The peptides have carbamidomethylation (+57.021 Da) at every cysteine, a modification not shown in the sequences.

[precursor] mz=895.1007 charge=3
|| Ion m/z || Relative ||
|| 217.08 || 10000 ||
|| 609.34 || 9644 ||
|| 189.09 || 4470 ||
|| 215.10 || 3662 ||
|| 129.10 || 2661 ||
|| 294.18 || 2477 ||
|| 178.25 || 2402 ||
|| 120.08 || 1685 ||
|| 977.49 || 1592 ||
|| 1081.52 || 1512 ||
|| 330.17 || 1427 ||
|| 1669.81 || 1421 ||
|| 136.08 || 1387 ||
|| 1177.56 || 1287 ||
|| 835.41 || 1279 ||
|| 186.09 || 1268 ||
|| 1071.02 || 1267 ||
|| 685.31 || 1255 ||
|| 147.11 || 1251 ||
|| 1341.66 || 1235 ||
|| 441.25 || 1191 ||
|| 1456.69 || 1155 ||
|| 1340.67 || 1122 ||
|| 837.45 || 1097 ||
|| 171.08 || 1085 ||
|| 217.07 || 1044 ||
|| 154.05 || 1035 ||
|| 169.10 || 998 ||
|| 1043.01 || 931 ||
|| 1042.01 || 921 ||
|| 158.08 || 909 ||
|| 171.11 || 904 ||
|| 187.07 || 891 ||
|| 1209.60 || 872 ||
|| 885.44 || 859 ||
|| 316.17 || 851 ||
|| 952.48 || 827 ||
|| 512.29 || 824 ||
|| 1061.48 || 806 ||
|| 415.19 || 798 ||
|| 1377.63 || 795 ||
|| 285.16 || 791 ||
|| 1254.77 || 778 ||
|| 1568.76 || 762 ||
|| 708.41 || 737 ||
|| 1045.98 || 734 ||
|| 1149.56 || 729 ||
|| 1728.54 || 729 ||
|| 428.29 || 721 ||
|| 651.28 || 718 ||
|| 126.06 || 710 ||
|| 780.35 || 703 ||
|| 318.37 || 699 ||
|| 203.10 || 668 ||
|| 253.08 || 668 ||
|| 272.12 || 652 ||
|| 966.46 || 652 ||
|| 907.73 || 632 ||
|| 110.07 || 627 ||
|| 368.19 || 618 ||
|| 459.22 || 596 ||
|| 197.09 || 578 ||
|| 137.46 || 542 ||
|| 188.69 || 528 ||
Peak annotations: 147.11 (y_1 +K), 294.18 (y_2 +F), 441.25 (y_3 +F), 512.29 (y_4 +A), 609.34 (y_5 +P), 708.41 (y_6 +V), 837.45 (y_7 +E), 952.48 (y_8 +D), 1081.52 (y_9 +E), 1209.60 (y_10 +K), 1340.67 (y_11 +M), 1568.76 (y_13 +LD), 1669.81 (y_14 +T), 835.41 (y_14 2+), 977.49 (y_17 2+ +ANV), 1177.56 (y_21 2+), 217.08 (b_2 +SE), 330.17 (b_3 +L), 129.10 (y_1-H2O), 189.09 (a_2), 169.10 (int. PA), 171.11 (int. LG), 186.09 (int. AN), 197.09 (int. E[Methyl]A-H2O), 215.10 (int. E[Methyl]A), 272.12 (int. GE[Methyl]A), 285.16 (int. ANV), 316.17 (int. PAF), 415.19 (int. E[Methyl]GE[Methyl]A), 120.08 (imm(F)), 1341.66 (y_11 isotope)
Best candidate: SELGE[Methyl]GE[Methyl]ANVTLDMKEDEVPAFFK
Match confidence: 0.85
Runners-up: other (0.15)
Elemental formula: C118H183N27O42S; Monoisotopic mass: 2682.2735 Da; Error: +2.5 ppm; Intensity explained: 68%; Neutral mass: 2682.280 Da; Order not fixed by the main ion series: S1-E2, G4-E7, A8-V10, L12-D13

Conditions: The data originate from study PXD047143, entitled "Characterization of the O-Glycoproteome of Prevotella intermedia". Sample: Prevotella intermedia ATCC 25611 = DSM 20706. Prevotella intermedia was fractionated into membrane, soluble, detergent-extracted inner membrane and outer membrane vesicle samples to characterise its O-glycoproteome. Some membrane and vesicle samples were partially deglycosylated with trifluoromethanesulfonic acid. Proteins were separated by SDS-PAGE into 12 gel segments, digested and analysed by LC-MS/MS. Conditions of this sample: strain: ATCC 25611. The digestion used trypsin. Acquisition instrument: Orbitrap Fusion Lumos.